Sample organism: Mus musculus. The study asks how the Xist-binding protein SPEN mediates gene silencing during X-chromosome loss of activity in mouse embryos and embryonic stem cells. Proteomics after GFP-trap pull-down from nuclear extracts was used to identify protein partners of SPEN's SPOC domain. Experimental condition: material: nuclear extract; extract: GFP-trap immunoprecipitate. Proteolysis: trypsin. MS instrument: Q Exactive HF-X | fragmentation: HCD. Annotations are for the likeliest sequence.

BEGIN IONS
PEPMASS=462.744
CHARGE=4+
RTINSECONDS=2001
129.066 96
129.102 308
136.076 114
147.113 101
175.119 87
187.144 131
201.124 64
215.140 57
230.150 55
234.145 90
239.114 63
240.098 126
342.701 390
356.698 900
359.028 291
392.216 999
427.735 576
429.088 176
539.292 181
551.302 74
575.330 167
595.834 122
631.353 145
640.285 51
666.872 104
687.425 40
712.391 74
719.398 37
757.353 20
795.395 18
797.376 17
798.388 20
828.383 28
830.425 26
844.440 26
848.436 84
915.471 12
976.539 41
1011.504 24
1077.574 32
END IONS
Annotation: 129.102 is y1-H2O+, 539.292 is y9++, 631.353 is y11++, 240.098 is b2-NH3+, 595.834 is y10++, 666.872 is y12++, 147.113 is y1+, 234.145 is y2+, 848.436 is y7+, 239.114 is b2-H2O+, 640.285 is b6-H2O+, 976.539 is y8+, 719.398 is y6+, 1077.574 is y9+, 830.425 is y7-H2O+
Proposed peptide: QQQMAALTKEKDELSK
Posterior probability: 99%
Chemical formula: C77H134N22O28S
Monoisotopic mass: 1846.9459 Da
Explained intensity: 25%
Source protein: Structural maintenance of chromosomes flexible hinge domain-containing protein 1 (Smchd1, Q6P5D8)
Measured neutral mass: 1846.947 Da